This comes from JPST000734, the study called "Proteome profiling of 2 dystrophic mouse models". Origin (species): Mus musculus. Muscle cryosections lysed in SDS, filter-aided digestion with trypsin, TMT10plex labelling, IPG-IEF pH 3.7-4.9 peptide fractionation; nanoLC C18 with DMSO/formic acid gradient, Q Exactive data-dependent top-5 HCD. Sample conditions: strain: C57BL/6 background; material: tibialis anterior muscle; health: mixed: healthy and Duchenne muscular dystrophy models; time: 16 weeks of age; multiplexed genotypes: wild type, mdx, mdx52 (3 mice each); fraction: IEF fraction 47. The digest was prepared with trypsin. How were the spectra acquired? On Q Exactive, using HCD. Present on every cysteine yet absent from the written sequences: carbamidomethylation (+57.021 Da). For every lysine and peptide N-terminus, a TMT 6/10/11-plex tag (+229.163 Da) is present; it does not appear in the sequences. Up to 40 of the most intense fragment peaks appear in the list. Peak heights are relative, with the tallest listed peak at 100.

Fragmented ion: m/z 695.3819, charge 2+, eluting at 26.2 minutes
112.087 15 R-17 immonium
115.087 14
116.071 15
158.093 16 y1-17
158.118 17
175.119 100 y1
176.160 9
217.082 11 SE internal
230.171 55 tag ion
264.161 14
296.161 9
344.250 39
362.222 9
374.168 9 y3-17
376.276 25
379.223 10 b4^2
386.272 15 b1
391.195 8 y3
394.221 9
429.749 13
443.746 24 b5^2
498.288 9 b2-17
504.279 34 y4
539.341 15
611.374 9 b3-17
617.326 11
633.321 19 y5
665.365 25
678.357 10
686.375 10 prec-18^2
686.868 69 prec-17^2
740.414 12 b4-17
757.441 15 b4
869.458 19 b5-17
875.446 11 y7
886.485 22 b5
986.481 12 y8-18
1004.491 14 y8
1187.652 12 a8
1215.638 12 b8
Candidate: RELEELSER (tentative); else RELEEISER (tentative)
The I/L forms fit the peaks equally well.
Observed mass: 1388.749 Da